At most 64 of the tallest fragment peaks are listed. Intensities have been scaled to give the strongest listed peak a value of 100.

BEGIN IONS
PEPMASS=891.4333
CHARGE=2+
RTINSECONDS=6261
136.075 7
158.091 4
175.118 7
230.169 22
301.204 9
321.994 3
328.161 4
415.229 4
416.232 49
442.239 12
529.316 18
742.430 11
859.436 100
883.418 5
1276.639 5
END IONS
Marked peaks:
175.118 y1 +R
301.204 b1 +(+229.16)-A
416.232 b2 +D
529.316 b3 +I
742.430 b5 +VN
1276.639 b9
158.091 y1-NH3
442.239 y4-CH4SO
859.436 p-CH4SO²⁺
136.075 Imm-Y
230.169 intact tag
Rank 1: (+229.16)-ADIVNYNQEPM(+15.99)SR
Certainty: 0.99
Error: -5.4 ppm
Explained intensity: 94%
Backbone bonds with an ion: 6 of 12
Source protein: Ras-related protein Rab-28 (Rab28, P51158)
Position in protein: 196-208
Species: Rattus norvegicus
Measured neutral mass: 1780.852 Da
Residues whose order the peaks leave open: V4-N5, Y6-E9, P10-S12

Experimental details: Species listed for the study: Mus musculus and Rattus norvegicus. The study asks how soluble guanylyl cyclase (GC1) alpha subunit transfers nitrosothiols to other proteins (transnitrosation) under oxidative stress, including to oxidized thioredoxin 1 and RhoA. Cysteine S-nitrosation targets were identified by TMT-labelled quantitative proteomics with biotin-switch enrichment of modified peptides. Digested with trypsin. Data were collected on Q Exactive HF.